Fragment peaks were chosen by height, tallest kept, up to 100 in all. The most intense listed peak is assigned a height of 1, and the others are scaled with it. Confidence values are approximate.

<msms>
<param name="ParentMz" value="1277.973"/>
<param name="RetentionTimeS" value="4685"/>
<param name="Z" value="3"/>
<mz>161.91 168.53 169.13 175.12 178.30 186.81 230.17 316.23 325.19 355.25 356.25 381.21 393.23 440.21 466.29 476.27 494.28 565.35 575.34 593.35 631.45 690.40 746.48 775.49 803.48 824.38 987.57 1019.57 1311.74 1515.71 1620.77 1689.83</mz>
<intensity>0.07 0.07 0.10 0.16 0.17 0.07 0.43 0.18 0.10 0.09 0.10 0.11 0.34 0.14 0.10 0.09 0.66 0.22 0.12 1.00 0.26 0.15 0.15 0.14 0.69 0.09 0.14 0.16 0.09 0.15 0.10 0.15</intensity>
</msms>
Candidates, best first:
  [TMT6plex]-YTVPLPSPVQDSENLSGESGSFYEGTDDK[TMT6plex]VR, 90%
PTMs: a TMT 6/10/11-plex tag on the N-terminus and a TMT 6/10/11-plex tag on K29 | Matched intensity: 82% | Bond coverage: 11 of 30 | Protein's organism: Mus musculus | Observed mass: 3830.897 Da
Assigned peaks:
- b3, 593.35
- b5, 803.48
- b2, 494.28
- whole tag, 230.17
- b1, 393.23
- y3, 631.45
- a3, 565.35
- y3 2+, 316.23
- y7, 1019.57
- y1, 175.12
- b4, 690.40
- y13, 1689.83
- internal PVQD, 440.21
- a5, 775.49
- b7, 987.57
- b3-H2O, 575.34
- internal PSPV, 381.21
- a2, 466.29
- internal PVQ, 325.19
- b10, 1311.74
- b2-H2O, 476.27

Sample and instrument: Organisms in this study: Homo sapiens and Mus musculus. Experimental condition: method: TMT isobaric labelling, high pH reversed-phase fractionation, nanoLC-MS/MS DDA; fraction: fraction 11. The proteins underwent trypsin digestion. Spectra were acquired by HCD fragmentation.